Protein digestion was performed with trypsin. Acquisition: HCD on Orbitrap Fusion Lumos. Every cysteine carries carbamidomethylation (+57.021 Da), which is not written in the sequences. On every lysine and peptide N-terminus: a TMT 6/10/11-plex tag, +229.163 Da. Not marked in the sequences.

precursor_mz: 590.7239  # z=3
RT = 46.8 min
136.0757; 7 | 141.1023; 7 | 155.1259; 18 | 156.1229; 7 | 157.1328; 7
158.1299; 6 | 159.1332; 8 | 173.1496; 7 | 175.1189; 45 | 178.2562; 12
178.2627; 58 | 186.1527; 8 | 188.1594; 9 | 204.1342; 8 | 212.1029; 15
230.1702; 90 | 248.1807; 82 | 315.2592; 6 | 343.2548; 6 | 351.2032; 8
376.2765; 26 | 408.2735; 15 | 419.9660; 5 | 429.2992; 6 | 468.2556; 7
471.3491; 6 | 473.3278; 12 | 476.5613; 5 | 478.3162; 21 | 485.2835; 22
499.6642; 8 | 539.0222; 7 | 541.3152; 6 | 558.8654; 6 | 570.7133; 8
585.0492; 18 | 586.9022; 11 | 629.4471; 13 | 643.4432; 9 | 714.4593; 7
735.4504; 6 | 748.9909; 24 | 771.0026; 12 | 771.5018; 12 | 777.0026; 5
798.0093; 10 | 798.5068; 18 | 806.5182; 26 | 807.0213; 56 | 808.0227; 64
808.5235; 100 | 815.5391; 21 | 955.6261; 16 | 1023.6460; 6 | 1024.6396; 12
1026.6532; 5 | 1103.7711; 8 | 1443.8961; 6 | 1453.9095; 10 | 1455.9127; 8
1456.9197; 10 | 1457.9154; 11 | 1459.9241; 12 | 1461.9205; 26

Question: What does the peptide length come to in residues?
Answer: 9 residues in total.

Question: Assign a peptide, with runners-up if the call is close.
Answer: LKDKIPNVR
Conf.: 0.99
Close rivals: none

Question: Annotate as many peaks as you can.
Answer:
175.1189	y1
230.1702	cleaved tag
315.2592	a1
343.2548	b1
408.2735	b3++
468.2556	y4-NH3
478.3162	y6++
485.2835	y4
585.0492	parent-NH3+++
586.9022	b4++
643.4432	b5++
714.4593	y8++
748.9909	b7++
798.5068	b3-NH3
815.5391	b3
955.6261	y6

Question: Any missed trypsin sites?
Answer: After K2 and K4; 2 in total.